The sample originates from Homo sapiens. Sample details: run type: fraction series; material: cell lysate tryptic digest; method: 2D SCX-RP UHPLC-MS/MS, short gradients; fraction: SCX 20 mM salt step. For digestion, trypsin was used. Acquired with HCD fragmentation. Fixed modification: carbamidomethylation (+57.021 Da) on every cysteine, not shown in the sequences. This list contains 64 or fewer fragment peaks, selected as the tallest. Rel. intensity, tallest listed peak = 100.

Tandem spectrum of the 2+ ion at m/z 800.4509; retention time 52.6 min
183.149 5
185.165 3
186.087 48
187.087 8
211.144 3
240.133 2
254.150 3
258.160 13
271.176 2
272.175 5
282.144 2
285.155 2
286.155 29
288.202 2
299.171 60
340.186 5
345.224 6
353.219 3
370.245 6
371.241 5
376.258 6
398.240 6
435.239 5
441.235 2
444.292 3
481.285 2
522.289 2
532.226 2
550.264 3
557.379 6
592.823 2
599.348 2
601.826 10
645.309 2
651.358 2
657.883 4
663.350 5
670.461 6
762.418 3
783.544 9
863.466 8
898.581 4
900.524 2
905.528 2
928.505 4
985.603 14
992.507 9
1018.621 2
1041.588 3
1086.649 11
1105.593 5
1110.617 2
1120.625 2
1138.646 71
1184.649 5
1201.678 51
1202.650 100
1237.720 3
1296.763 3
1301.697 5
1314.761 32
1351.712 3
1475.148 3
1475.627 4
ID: VWIN(+0.98)TSDIILVGLR, 90%
Chemical formula: C74H122N18O21
Monoisotopic mass: 1598.9032 Da
Bond coverage: 10 of 13
Residues the ladder does not order: V1-W2, S6-D7, L13-R14
Peak assignments: 258.160 [a2], 271.176 [y2-NH3], 286.155 [b2], 288.202 [y2], 345.224 [y3], 371.241 [a3], 444.292 [y4], 557.379 [y5], 592.823 [y11-NH3++], 657.883 [y12++], 670.461 [y6], 783.544 [y7], 985.603 [y9], 1086.649 [y10], 1184.649 [y11-NH3], 1201.678 [y11], 1296.763 [y12-H2O], 1314.761 [y12]
Further peaks fit a co-eluting peptide: GQLVPLETVLDM(+15.99)LR/2 at m/z 800.44, with 186.087 [b2], 299.171 [b3], 398.240 [b4], 435.239 [y3], 550.264 [y4], 663.350 [y5], 762.418 [y6], 863.466 [y7], 992.507 [y8], 1105.593 [y9], 1202.650 [y10]